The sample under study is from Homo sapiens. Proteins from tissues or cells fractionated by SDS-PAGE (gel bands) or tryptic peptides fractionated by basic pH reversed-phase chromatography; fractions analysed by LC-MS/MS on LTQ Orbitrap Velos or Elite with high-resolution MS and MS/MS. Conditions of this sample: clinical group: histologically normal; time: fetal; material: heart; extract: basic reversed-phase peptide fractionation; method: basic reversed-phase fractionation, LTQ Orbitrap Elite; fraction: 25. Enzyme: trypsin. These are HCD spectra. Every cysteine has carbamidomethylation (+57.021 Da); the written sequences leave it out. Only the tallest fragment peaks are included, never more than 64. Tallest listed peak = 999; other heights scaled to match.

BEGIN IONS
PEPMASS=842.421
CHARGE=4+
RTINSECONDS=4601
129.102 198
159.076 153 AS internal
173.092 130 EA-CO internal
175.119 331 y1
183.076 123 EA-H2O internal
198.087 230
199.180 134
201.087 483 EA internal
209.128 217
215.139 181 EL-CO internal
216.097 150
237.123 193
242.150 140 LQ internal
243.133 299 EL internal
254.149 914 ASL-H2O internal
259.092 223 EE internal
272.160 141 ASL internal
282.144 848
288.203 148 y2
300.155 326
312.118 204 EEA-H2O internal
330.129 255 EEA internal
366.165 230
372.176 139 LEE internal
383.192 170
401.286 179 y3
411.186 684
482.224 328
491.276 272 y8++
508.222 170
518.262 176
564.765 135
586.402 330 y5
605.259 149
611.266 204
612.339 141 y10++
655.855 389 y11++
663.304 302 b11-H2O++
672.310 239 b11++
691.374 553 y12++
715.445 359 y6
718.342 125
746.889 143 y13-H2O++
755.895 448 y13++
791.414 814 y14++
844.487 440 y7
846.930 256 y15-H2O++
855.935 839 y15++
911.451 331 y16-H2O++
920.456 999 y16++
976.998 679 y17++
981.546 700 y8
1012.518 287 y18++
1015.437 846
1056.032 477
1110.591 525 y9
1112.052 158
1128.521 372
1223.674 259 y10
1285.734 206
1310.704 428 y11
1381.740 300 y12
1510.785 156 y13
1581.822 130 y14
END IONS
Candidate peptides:
1. QVEQEKCELQAALEEAEASLEHEEGKILR (confidence 70%)
2. QVEQEKCEIQAALEEAEASLEHEEGKILR (confidence 25%)
These differ only by I and L, which have the same mass.